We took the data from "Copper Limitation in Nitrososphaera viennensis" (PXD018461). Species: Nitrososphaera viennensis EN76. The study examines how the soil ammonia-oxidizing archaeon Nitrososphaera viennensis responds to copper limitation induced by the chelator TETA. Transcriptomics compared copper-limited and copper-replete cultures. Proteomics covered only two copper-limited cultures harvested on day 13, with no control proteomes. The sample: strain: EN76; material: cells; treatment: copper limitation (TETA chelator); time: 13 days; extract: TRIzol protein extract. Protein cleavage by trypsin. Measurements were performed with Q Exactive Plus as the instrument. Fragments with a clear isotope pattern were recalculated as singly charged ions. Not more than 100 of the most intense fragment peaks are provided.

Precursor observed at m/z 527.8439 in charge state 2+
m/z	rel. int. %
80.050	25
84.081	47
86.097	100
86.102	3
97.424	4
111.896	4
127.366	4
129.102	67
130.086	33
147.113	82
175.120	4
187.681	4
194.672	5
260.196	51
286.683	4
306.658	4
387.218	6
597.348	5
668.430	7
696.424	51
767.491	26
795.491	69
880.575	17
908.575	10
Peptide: VMRPLVVLK (almost certain)
Modified residues: none; Elemental formula: C49H91N13O10S; Monoisotopic mass: 1053.6733 Da; Precursor error: -0.0 ppm; Cleavages seen: 5 of 8; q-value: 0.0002; Protein's organism: Nitrososphaera viennensis
Assigned peaks: imm K-NH3 84.081, imm L/I 86.097, y1-H2O 129.102, y1-NH3 130.086, y1 147.113, y2 260.196, b3 387.218, b5 597.348, a6 668.430, b6 696.424, a7 767.491, b7 795.491, a8 880.575, b8 908.575